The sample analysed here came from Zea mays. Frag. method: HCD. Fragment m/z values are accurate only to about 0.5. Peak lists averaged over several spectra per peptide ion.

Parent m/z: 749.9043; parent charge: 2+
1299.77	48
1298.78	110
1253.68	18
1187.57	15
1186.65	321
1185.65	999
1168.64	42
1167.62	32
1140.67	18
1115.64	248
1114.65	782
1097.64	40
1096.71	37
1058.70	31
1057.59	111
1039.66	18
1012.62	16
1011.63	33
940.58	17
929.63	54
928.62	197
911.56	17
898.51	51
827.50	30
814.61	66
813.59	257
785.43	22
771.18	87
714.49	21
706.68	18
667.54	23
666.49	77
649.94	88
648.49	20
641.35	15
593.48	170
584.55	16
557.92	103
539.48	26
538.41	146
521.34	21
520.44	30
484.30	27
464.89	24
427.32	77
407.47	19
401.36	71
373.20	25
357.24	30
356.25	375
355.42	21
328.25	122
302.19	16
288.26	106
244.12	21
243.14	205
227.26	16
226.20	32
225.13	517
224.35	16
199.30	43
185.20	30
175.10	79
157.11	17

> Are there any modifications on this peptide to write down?
None to report.

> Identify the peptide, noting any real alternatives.
SLIAGEDFQHILR (confidence 99%)

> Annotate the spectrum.
1185.65 -> y10 | 1114.65 -> y9 | 1186.65 -> y10 M+1 | 813.59 -> y6 | 1115.64 -> y9 M+1 | 928.62 -> y7 | 593.48 -> y10^2 | 538.41 -> y4 | 1057.59 -> y8 | 1298.78 -> y11 | 288.26 -> y2 | 557.92 -> y9^2 | 649.94 -> y11^2 | 175.10 -> y1 | 666.49 -> y5 | 401.36 -> y3 | 814.61 -> y6 M+1 | 929.63 -> y7 M+1 | 1299.77 -> y11 M+1 | 1168.64 -> y10-NH3 | 1097.64 -> y9-NH3 | 1096.71 -> y9-H2O | 1167.62 -> y10-H2O | 1058.70 -> y8 M+1 | 539.48 -> y4 M+1 | 464.89 -> y7^2 | 667.54 -> y5 M+1 | 648.49 -> y5-H2O